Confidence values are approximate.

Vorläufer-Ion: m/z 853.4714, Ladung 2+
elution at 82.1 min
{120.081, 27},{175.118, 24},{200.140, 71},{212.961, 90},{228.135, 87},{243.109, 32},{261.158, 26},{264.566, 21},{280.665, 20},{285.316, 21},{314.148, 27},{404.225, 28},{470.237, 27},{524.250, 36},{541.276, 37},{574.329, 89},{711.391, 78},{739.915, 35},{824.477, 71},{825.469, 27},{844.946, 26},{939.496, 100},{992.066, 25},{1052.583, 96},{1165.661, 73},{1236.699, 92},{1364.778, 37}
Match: NLNQALLDLHGLASAR, 0.99
Modified residues: none; Mass error: +0.7 ppm; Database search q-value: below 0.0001
Peak assignments:
ion	m/z
y9	939.496
y10	1052.583
y12	1236.699
y6	574.329
b2	228.135
y7	711.391
y11	1165.661
y8	824.477
a2	200.140
b5	541.276
y13	1364.778
b5-NH3	524.250
y14++	739.915
int NQ	243.109
y4	404.225
b4	470.237
int NQA	314.148
precursor-NH3++	844.946
y1	175.118

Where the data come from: Species of origin: Bos taurus. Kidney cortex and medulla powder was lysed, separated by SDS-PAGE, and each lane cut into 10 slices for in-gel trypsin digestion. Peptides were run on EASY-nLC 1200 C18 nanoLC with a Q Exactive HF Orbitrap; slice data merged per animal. Recorded for this sample: strain: German Holstein; material: kidney cortex and medulla; medium: total mixed ration, 15% crude protein. Proteins were subjected to digestion with trypsin. Note that the instrument was Q Exactive HF.